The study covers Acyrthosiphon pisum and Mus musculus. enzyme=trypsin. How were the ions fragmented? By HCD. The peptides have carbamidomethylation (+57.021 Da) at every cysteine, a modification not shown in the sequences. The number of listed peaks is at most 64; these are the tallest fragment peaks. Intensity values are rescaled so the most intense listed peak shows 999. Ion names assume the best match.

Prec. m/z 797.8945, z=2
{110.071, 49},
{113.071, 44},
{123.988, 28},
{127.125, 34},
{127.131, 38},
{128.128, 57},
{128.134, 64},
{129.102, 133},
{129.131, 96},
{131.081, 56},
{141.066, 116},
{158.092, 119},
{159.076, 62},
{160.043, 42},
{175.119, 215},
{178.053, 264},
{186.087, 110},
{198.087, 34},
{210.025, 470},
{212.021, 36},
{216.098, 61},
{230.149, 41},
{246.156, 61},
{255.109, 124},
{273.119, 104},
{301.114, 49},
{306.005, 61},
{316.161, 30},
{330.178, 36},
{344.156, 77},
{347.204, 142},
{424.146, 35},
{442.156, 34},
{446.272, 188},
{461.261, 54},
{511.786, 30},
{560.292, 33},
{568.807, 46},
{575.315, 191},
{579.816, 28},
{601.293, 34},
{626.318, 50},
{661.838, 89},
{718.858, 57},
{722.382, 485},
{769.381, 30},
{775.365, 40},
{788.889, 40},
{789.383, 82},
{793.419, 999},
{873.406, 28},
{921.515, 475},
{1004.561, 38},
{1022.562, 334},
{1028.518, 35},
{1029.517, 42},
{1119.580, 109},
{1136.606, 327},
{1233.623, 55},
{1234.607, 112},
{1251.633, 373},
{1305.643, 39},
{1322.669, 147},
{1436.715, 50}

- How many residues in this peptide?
  Length: 15 residues.

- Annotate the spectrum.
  {"175.119": "y1 +R", "246.156": "y2 +A", "347.204": "y3 +T", "446.272": "y4 +V", "575.315": "y5 +E", "722.382": "y6 +F", "793.419": "y7 +A", "921.515": "y8 +K", "461.261": "y8^2", "1022.562": "y9 +T", "511.786": "y9^2", "1136.606": "y10 +N", "568.807": "y10^2", "1251.633": "y11 +D", "626.318": "y11^2", "1322.669": "y12 +A", "661.838": "y12^2", "1436.715": "y13 +N", "718.858": "y13^2", "769.381": "y14^2 +T", "159.076": "b2 +GT", "273.119": "b3 +N", "344.156": "b4 +A", "873.406": "b9", "158.092": "y1-NH3", "330.178": "y3-NH3", "1004.561": "y9-H2O", "1119.580": "y10-NH3", "560.292": "y10-NH3^2", "1233.623": "y11-H2O", "1234.607": "y11-NH3", "1305.643": "y12-NH3", "141.066": "b2-H2O", "255.109": "b3-H2O", "442.156": "b5-NH3", "131.081": "a2", "316.161": "a4", "788.889": "precursor-H2O^2", "789.383": "precursor-NH3^2", "186.087": "internal-NA", "198.087": "internal-TN-H2O", "216.098": "internal-TN", "230.149": "internal-TK", "301.114": "internal-NAD"}

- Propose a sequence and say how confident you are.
  GTNADNTKAFEVTAR (prob. 0.99)

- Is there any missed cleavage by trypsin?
  Total missed: 1 (after K8).

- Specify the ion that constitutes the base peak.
  The annotation at m/z 793.419 is y7, which stands for the last 7 residues (AFEVTAR), charge 1+.

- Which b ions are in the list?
  b2, b3, b4 and b9.